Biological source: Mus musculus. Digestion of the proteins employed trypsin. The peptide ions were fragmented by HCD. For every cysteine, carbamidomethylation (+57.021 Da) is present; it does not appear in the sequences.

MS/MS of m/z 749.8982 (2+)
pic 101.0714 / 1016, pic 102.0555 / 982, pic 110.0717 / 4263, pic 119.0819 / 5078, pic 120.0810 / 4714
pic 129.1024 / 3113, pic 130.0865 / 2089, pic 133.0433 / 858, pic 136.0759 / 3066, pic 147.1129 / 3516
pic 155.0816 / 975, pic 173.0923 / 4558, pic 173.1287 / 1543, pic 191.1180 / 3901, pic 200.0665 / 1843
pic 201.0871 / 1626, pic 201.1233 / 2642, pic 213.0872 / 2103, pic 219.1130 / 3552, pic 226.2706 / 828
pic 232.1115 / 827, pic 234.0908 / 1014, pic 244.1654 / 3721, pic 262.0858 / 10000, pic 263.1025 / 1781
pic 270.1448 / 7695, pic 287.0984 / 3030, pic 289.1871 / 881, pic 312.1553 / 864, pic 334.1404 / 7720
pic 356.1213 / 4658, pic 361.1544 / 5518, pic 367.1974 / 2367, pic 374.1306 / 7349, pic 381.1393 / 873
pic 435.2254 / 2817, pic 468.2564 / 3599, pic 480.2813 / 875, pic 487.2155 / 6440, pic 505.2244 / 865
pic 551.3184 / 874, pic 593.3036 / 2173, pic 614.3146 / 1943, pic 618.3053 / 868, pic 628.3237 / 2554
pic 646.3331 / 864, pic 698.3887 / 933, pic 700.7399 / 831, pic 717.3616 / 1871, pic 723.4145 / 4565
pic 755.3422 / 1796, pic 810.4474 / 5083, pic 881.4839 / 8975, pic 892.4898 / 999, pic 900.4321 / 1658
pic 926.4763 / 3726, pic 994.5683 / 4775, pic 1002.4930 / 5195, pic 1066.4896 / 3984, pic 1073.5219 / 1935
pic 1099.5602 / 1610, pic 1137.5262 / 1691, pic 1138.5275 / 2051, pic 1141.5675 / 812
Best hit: [Carbamyl]-SSSSLLASPSHIAAK (long shot)
Precursor neutral mass: 1497.782 Da
Assignments: y1 (147.1129); y3 (289.1871); y7 (723.4145); y8 (810.4474); y9 (881.4839); y10 (994.5683); b5 (505.2244); b6 (618.3053); y1-H2O (129.1024); y1-NH3 (130.0865); y2-NH3 (201.1233); b2-H2O (200.0665); b3-H2O (287.0984); b4-H2O (374.1306); b5-H2O (487.2155); imm(H) (110.0717)